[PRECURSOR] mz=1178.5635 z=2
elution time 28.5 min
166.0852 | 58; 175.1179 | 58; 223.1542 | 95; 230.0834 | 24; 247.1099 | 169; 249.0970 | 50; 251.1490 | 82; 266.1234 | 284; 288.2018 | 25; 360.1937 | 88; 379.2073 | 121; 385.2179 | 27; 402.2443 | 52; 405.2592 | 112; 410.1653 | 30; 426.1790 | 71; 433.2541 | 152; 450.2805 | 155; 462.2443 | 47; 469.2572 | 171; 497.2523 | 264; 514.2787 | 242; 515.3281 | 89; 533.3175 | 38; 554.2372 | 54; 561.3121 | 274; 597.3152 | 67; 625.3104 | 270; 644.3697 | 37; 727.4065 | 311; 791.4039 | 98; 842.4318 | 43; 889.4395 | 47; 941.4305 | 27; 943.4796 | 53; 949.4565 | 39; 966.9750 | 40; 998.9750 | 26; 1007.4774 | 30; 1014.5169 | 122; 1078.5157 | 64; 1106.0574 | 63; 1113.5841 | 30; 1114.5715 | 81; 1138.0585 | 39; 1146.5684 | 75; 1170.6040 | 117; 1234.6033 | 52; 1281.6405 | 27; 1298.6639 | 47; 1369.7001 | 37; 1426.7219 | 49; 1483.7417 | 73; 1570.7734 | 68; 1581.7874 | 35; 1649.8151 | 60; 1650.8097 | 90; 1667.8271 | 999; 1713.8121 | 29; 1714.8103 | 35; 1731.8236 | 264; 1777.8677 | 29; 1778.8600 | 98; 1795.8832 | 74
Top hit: VM(ox)IHQPSGGAQGVATDM(ox)EINLR, probability 0.99
Formula: C97H162N30O34S2; Monoisotopic mass: 2355.1311 Da; Mass error: -7.9 ppm; Intensity explained: 70%; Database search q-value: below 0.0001; From protein: ATP-dependent Clp protease proteolytic subunit (clpP, A5FJ87); Organism: Flavobacterium johnsoniae; Precursor neutral mass: 2355.112 Da
Peak labels:
166.0852 | 58 "?"; 175.1179 | 58 "y_1"; 223.1542 | 95 "?"; 230.0834 | 24 "?"; 247.1099 | 169 "b_2"; 249.0970 | 50 "?"; 251.1490 | 82 "?"; 266.1234 | 284 "?"; 288.2018 | 25 "y_2"; 360.1937 | 88 "b_3"; 379.2073 | 121 "int(IHQ)"; 385.2179 | 27 "y_3-NH3"; 402.2443 | 52 "y_3"; 405.2592 | 112 "?"; 410.1653 | 30 "?"; 426.1790 | 71 "?"; 433.2541 | 152 "b_4-CH4SO"; 450.2805 | 155 "?"; 462.2443 | 47 "?"; 469.2572 | 171 "a_4"; 497.2523 | 264 "b_4"; 514.2787 | 242 "?"; 515.3281 | 89 "y_4"; 533.3175 | 38 "?"; 554.2372 | 54 "?"; 561.3121 | 274 "b_5-CH4SO"; 597.3152 | 67 "a_5"; 625.3104 | 270 "b_5"; 644.3697 | 37 "y_5"; 727.4065 | 311 "y_6-CH4SO"; 791.4039 | 98 "y_6"; 842.4318 | 43 "y_7-CH4SO"; 889.4395 | 47 "?"; 941.4305 | 27 "?"; 943.4796 | 53 "y_8-CH4SO"; 949.4565 | 39 "?"; 966.9750 | 40 "y_19-CH4SO²⁺"; 998.9750 | 26 "y_19²⁺"; 1007.4774 | 30 "y_8"; 1014.5169 | 122 "y_9-CH4SO"; 1078.5157 | 64 "y_9"; 1106.0574 | 63 "?"; 1113.5841 | 30 "y_10-CH4SO"; 1114.5715 | 81 "?"; 1138.0585 | 39 "?"; 1146.5684 | 75 "precursor-CH4SO²⁺"; 1170.6040 | 117 "y_11-CH4SO"; 1234.6033 | 52 "y_11"; 1281.6405 | 27 "?"; 1298.6639 | 47 "y_12-CH4SO"; 1369.7001 | 37 "y_13-CH4SO"; 1426.7219 | 49 "y_14-CH4SO"; 1483.7417 | 73 "y_15-CH4SO"; 1570.7734 | 68 "y_16-CH4SO"; 1581.7874 | 35 "?"; 1649.8151 | 60 "?"; 1650.8097 | 90 "?"; 1667.8271 | 999 "y_17-CH4SO"; 1713.8121 | 29 "y_17-H2O"; 1714.8103 | 35 "y_17-NH3"; 1731.8236 | 264 "y_17"; 1777.8677 | 29 "?"; 1778.8600 | 98 "?"; 1795.8832 | 74 "y_18-CH4SO"

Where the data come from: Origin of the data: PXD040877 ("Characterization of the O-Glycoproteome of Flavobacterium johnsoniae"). The origin of the sample is Flavobacterium johnsoniae UW101. Enzyme used for proteolysis: trypsin. Run on Orbitrap Fusion Lumos.